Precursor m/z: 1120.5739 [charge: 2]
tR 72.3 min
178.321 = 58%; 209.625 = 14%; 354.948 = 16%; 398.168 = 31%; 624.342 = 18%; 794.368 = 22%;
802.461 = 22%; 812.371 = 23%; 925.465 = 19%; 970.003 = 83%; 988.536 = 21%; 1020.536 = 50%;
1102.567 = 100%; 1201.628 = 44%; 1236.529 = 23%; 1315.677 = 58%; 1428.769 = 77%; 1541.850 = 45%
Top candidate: AETPDGQILNVNADVATAELAK
P(correct): 90%
Alternatives: none
Elemental formula: C95H158N26O36 | Share of listed intensity explained: 78% | Bond coverage: 9 of 21
Identified fragments: y11 = 1102.567 | y19++ = 970.003 | y14 = 1428.769 | y13 = 1315.677 | y20++ = 1020.536 | y15 = 1541.850 | y12 = 1201.628 | b8 = 812.371 | b8-H2O = 794.368 | y8 = 802.461 | y10 = 988.536 | b9 = 925.465

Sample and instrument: Organisms in this study: Yarrowia lipolytica and Rhodotorula toruloides. Recorded for this sample: strain: IFO0880; material: cells; method: label-free data-dependent acquisition, Orbitrap Fusion Lumos. Protease: trypsin. Fragmented using HCD.